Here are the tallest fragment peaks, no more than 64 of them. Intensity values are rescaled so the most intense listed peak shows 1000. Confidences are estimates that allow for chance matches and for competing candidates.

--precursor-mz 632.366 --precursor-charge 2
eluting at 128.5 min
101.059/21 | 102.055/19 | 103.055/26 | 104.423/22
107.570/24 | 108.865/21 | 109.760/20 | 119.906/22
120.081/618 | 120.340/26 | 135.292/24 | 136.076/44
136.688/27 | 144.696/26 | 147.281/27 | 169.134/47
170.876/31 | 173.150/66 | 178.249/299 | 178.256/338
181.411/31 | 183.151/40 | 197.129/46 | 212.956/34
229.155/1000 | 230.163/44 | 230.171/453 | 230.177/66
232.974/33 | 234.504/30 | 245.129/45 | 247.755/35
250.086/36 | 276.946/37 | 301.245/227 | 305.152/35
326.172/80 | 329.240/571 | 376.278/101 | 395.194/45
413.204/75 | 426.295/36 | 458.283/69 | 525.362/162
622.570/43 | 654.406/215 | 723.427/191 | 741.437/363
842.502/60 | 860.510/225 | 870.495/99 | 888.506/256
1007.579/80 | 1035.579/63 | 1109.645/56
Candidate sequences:
1. [TMT6plex]-VPVESFFPL (prob. 99%)
Modifications: a TMT 6/10/11-plex tag on the N-terminus
Explained intensity: 72%
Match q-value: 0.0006
Protein: 4Fe-4S ferredoxin (Dhaf_0249, B8G0P8)
Position in protein: 366-374
Neutral mass: 1262.717 Da
Assigned peaks:
* 229.155 = y2
* 329.240 = b1
* 426.295 = b2
* 525.362 = b3
* 654.406 = b4
* 741.437 = b5
* 888.506 = b6
* 1035.579 = b7
* 723.427 = b5-H2O
* 870.495 = b6-H2O
* 301.245 = a1
* 860.510 = a6
* 1007.579 = a7
* 169.134 = int. PV-CO
* 197.129 = int. PV
* 245.129 = int. FP
* 326.172 = int. PVE
* 413.204 = int. PVES
* 102.055 = immonium E
* 120.081 = immonium F
* 230.171 = tag ion

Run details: Organism: Desulfitobacterium hafniense DCB-2. Sample details: strain: DCB-2; material: cells; extract: OFF-Gel peptide fraction; fraction: 01. enzyme=trypsin. The measurements used Orbitrap Fusion Lumos as the mass spectrometer and HCD for fragmentation.